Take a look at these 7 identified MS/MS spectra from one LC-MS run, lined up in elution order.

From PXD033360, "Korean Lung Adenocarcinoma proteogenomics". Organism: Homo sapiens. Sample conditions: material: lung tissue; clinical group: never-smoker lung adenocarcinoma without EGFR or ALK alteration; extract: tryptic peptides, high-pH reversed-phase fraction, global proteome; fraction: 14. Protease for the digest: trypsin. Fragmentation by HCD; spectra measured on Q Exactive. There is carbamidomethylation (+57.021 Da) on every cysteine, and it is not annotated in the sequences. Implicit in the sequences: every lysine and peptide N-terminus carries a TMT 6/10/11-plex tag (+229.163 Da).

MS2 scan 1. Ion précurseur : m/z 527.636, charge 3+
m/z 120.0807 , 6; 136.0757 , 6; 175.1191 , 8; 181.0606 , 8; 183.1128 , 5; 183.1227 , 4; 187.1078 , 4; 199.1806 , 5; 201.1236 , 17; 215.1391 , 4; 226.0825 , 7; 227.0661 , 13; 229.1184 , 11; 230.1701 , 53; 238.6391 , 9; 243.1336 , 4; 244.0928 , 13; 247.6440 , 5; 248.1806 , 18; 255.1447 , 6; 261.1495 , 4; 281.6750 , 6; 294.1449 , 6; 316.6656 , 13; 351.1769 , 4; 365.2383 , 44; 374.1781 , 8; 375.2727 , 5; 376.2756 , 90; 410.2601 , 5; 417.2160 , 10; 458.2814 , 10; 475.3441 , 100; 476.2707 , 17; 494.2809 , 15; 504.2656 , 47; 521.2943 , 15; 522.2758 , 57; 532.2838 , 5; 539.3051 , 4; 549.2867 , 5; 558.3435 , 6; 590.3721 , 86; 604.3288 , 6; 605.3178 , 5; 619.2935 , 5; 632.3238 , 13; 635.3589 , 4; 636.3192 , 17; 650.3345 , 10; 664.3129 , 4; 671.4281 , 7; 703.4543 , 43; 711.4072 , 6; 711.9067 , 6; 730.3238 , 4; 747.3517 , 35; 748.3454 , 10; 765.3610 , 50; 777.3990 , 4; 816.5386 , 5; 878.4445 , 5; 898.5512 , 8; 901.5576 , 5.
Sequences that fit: {"EYQDLLN[+0.9840]VK": "99%"}
Explained intensity: 64%; Precursor neutral mass: 1579.886 Da
Fragment matches: {"immonium Y": 136.0757, "internal DL-CO": 201.1236, "internal DL": 229.1184, "whole tag": 230.1701, "internal QD": 244.0928, "y1": 376.2756, "y2": 475.3441, "a2": 494.2809, "b2-H2O": 504.2656, "b2": 522.2758, "y3": 590.3721, "b3-H2O": 632.3238, "b3": 650.3345, "y4": 703.4543, "b4-H2O": 747.3517, "b4": 765.3610, "y5": 816.5386, "b5": 878.4445}

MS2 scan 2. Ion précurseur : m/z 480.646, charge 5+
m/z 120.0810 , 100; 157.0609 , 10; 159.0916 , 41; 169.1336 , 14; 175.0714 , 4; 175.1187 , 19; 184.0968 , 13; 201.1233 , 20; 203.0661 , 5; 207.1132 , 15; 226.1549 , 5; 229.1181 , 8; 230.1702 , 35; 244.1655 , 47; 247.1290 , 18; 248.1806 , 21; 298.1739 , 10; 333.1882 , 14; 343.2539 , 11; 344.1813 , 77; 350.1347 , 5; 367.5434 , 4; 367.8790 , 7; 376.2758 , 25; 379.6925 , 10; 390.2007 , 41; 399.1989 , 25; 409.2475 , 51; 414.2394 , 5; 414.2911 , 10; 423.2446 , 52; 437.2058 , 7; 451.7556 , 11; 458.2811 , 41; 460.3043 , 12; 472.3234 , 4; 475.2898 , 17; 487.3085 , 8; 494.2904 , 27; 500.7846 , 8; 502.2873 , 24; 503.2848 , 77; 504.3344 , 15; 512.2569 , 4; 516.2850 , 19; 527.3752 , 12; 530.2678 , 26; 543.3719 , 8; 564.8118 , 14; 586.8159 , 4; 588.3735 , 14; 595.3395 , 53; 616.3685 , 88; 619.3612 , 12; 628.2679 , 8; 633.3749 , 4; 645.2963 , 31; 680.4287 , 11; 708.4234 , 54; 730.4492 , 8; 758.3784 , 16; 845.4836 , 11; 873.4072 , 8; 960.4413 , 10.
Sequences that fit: {"LDHLHWPVFSDLDNM[+15.9949]ASR with an M+1 precursor": "85%"}
Explained intensity: 42%; From protein: Eukaryotic elongation factor 2 kinase (EEF2K, O00418); Precursor neutral mass: 2398.194 Da (M+1 peak)
Fragment matches: {"immonium F": 120.0810, "immonium W": 159.0916, "y1": 175.1187, "whole tag": 230.1702, "b3²⁺": 298.1739, "y3": 333.1882, "b1": 343.2539, "internal FSD": 350.1347, "b5-H2O²⁺": 414.2394, "b5²⁺": 423.2446, "b2": 458.2811, "b6²⁺": 516.2850, "y5-CH4SO": 530.2678, "b7²⁺": 564.8118, "b3": 595.3395, "y6-CH4SO": 645.2963, "a4": 680.4287, "b4": 708.4234, "y7-CH4SO": 758.3784, "b5": 845.4836, "y8-CH4SO": 873.4072, "y9-CH4SO": 960.4413}

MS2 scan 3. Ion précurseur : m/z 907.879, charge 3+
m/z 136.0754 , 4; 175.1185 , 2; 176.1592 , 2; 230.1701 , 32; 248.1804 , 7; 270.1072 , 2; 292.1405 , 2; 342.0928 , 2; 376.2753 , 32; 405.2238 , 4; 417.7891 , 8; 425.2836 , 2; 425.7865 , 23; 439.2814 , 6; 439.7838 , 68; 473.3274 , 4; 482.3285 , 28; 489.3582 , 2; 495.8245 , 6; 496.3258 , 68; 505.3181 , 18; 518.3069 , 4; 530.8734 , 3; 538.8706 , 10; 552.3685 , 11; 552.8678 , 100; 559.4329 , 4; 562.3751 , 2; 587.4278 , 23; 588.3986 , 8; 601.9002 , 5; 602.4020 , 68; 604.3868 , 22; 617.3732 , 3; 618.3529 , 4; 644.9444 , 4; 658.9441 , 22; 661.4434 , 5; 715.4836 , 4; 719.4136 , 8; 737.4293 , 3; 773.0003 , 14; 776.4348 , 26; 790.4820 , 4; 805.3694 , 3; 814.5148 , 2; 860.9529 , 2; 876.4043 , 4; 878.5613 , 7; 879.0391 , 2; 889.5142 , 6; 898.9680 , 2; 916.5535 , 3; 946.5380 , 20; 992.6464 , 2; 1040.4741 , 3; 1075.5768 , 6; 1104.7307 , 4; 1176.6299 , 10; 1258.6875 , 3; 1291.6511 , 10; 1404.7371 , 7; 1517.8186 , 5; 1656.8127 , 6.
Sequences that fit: {"KPGHILVLLDTEGLGDVEK with an M+1 precursor": "99%"}
Explained intensity: 77%; From protein: Guanylate-binding protein 1 (GBP1, P32455); Precursor neutral mass: 2720.615 Da (M+1 peak)
Fragment matches: {"whole tag": 230.1701, "internal PGH": 292.1405, "y1": 376.2753, "internal PGHI": 405.2238, "b4²⁺": 439.7838, "b5²⁺": 496.3258, "y2": 505.3181, "internal PGHIL": 518.3069, "b6²⁺": 552.8678, "a1": 559.4329, "b1": 587.4278, "b7²⁺": 602.4020, "y3": 604.3868, "internal PGHILV": 617.3732, "b8²⁺": 658.9441, "b9²⁺": 715.4836, "y4": 719.4136, "b10²⁺": 773.0003, "y5": 776.4348, "b11-H2O²⁺": 814.5148, "b4": 878.5613, "b12-H2O²⁺": 879.0391, "y6": 889.5142, "b13²⁺": 916.5535, "y7": 946.5380, "y8": 1075.5768, "b6": 1104.7307, "y9": 1176.6299, "y10": 1291.6511, "y11": 1404.7371, "y12": 1517.8186}

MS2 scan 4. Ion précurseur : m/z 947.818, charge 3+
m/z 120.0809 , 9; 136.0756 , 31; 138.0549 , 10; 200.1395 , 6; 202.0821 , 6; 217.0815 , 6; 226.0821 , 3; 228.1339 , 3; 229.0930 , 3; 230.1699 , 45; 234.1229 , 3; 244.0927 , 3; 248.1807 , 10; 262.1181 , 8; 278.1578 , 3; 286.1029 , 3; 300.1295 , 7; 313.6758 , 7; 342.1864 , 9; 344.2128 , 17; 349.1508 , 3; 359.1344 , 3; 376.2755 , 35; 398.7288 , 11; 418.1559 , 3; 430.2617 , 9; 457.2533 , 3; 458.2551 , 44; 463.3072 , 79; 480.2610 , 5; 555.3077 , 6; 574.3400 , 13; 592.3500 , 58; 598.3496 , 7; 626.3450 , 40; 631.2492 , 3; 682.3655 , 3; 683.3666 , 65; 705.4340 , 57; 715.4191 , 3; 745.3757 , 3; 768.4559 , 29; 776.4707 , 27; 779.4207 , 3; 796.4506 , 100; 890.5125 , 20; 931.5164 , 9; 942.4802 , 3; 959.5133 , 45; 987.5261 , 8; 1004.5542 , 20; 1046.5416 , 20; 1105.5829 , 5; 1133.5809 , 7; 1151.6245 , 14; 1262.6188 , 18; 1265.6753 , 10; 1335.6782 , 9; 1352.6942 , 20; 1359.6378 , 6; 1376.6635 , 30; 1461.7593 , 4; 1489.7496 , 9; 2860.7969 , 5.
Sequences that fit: {"NNPAGLYSSENISNFNNALESK": "99%"}
Explained intensity: 93%; From protein: PDZ and LIM domain protein 1 (PDLIM1, O00151); Precursor neutral mass: 2840.432 Da
Fragment matches: {"immonium F": 120.0809, "immonium Y": 136.0756, "internal NI-CO": 200.1395, "internal SN": 202.0821, "internal SE": 217.0815, "internal EN-H2O": 226.0821, "internal NI": 228.1339, "internal NN": 229.0930, "whole tag": 230.1699, "internal NF-CO": 234.1229, "internal EN": 244.0927, "internal NF": 262.1181, "internal NNA": 300.1295, "b1": 344.2128, "internal SNF": 349.1508, "y1": 376.2755, "internal SSEN": 418.1559, "a2": 430.2617, "b2": 458.2551, "y2": 463.3072, "b3": 555.3077, "y3-H2O": 574.3400, "y3": 592.3500, "a4": 598.3496, "b4": 626.3450, "b5": 683.3666, "y4": 705.4340, "a6": 768.4559, "y5": 776.4707, "b6-NH3": 779.4207, "b6": 796.4506, "y6": 890.5125, "a7": 931.5164, "b7-NH3": 942.4802, "b7": 959.5133, "y7-NH3": 987.5261, "y7": 1004.5542, "b8": 1046.5416, "a9": 1105.5829, "b9": 1133.5809, "y8": 1151.6245, "b10": 1262.6188, "y9": 1265.6753, "y10-NH3": 1335.6782, "y10": 1352.6942, "b11-NH3": 1359.6378, "b11": 1376.6635, "a12": 1461.7593, "b12": 1489.7496}

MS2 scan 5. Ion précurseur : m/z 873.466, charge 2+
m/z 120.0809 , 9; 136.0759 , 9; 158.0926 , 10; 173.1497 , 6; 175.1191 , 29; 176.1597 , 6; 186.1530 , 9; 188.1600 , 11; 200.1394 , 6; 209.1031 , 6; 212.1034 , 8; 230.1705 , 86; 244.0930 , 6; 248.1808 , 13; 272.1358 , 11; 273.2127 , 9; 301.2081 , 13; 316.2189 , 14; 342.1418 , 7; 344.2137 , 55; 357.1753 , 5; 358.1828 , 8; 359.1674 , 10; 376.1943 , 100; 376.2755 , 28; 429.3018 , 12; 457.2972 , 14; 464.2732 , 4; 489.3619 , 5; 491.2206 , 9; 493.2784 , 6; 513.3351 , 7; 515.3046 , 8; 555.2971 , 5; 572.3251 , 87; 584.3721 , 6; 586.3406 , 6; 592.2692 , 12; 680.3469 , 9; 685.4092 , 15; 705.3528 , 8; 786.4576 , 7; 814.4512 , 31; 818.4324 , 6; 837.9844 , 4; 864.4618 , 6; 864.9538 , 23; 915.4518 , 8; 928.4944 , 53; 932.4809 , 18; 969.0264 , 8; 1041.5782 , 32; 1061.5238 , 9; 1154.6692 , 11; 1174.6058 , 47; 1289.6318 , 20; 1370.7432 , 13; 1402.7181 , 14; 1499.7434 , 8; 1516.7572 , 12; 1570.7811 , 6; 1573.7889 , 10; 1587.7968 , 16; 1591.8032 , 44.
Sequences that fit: {"NLDLENLITDSNR": "99%"}
Explained intensity: 73%; From protein: Coatomer subunit gamma-2 (COPG2, Q9UBF2); Precursor neutral mass: 1744.917 Da
Fragment matches: {"y1-NH3": 158.0926, "y1": 175.1191, "whole tag": 230.1705, "internal EN": 244.0930, "y2-NH3": 272.1358, "a1": 316.2189, "b1": 344.2137, "internal LEN": 357.1753, "y3-H2O": 358.1828, "y3-NH3": 359.1674, "y3": 376.1943, "a2": 429.3018, "b2": 457.2972, "y4": 491.2206, "b3-NH3": 555.2971, "b3": 572.3251, "y5": 592.2692, "b4": 685.4092, "y6": 705.3528, "a5": 786.4576, "b5": 814.4512, "y7": 818.4324, "parent-H2O²⁺": 864.4618, "parent-NH3²⁺": 864.9538, "y8-NH3": 915.4518, "b6": 928.4944, "y8": 932.4809, "b7": 1041.5782, "y9": 1061.5238, "b8": 1154.6692, "y10": 1174.6058, "y11": 1289.6318, "b10": 1370.7432, "y12": 1402.7181}

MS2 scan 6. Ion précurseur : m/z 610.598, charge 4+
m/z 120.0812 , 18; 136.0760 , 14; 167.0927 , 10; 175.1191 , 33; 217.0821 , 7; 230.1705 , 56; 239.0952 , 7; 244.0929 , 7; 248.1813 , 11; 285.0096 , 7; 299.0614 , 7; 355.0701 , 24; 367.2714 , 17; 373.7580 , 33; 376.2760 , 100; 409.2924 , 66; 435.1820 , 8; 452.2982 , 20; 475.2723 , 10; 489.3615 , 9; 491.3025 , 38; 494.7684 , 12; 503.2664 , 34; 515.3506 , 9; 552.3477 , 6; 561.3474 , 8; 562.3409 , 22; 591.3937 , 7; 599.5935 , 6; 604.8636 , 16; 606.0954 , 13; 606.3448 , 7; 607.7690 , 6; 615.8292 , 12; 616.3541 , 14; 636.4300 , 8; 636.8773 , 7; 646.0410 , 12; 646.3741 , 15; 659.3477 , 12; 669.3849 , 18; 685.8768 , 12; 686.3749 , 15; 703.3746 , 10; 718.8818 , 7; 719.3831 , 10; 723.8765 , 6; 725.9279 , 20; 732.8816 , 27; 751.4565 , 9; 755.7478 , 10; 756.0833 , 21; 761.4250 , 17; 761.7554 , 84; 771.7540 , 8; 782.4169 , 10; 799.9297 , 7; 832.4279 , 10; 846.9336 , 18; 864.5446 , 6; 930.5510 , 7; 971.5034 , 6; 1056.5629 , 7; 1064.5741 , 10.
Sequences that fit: {"GSELSERIESFVETLKR with an M+1 precursor": "99%"}
Explained intensity: 40%; From protein: Translation initiation factor eIF2B subunit beta (EIF2B2, P49770); Precursor neutral mass: 2438.363 Da (M+1 peak)
Fragment matches: {"immonium F": 120.0812, "y1": 175.1191, "whole tag": 230.1705, "y4²⁺": 373.7580, "a3": 475.2723, "b7²⁺": 494.7684, "b3": 503.2664, "y2-NH3": 515.3506, "y7-H2O²⁺": 552.3477, "y7²⁺": 561.3474, "y8²⁺": 604.8636, "parent-NH3⁴⁺": 606.0954, "parent-NH3⁴⁺ isotope": 606.3448, "b9²⁺": 615.8292, "b4": 616.3541, "y14³⁺": 646.0410, "y14³⁺ isotope": 646.3741, "b10²⁺": 659.3477, "y9²⁺": 669.3849, "b11-H2O²⁺": 723.8765, "y10²⁺": 725.9279, "b11²⁺": 732.8816, "b12²⁺": 782.4169, "b6": 832.4279, "b13²⁺": 846.9336, "b7-NH3": 971.5034}

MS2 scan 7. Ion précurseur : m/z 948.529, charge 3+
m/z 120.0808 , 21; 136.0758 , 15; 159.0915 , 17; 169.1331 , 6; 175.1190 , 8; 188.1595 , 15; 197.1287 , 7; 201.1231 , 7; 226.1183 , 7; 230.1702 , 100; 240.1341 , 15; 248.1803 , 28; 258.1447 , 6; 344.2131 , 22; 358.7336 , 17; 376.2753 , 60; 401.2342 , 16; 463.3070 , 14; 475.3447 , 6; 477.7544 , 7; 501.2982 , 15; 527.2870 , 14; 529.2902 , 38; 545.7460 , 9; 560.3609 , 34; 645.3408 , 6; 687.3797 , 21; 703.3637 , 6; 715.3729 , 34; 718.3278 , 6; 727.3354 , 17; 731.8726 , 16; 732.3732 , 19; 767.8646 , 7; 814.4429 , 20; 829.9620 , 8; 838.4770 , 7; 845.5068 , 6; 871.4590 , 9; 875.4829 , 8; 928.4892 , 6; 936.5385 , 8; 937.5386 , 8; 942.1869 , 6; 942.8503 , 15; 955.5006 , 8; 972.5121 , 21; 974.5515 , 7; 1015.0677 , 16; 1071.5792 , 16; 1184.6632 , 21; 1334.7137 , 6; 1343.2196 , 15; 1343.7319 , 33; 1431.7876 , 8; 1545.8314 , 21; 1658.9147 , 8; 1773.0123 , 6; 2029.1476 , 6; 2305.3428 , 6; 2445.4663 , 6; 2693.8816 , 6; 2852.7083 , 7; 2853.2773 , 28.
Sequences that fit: {"NGQWVGTVLLNACEIIERPSK with an M+1 precursor": "99%"}
Explained intensity: 63%; From protein: Oxysterol-binding protein-related protein 8 (OSBPL8, Q9BZF1); Precursor neutral mass: 2842.565 Da (M+1 peak)
Fragment matches: {"immonium W": 159.0915, "internal TV": 201.1231, "whole tag": 230.1702, "internal VGT-H2O": 240.1341, "internal VGT": 258.1447, "b1": 344.2131, "y4²⁺": 358.7336, "y1": 376.2753, "b2": 401.2342, "y2": 463.3070, "a3": 501.2982, "b3": 529.2902, "y3": 560.3609, "a4": 687.3797, "b4": 715.3729, "b5": 814.4429, "y12²⁺": 829.9620, "y5": 845.5068, "b6": 871.4590, "parent-H2O³⁺": 942.1869, "b7": 972.5121, "y16²⁺": 1015.0677, "b8": 1071.5792, "b9": 1184.6632, "y9-NH3": 1343.7319, "y10": 1431.7876, "y11": 1545.8314, "y12": 1658.9147, "y16": 2029.1476}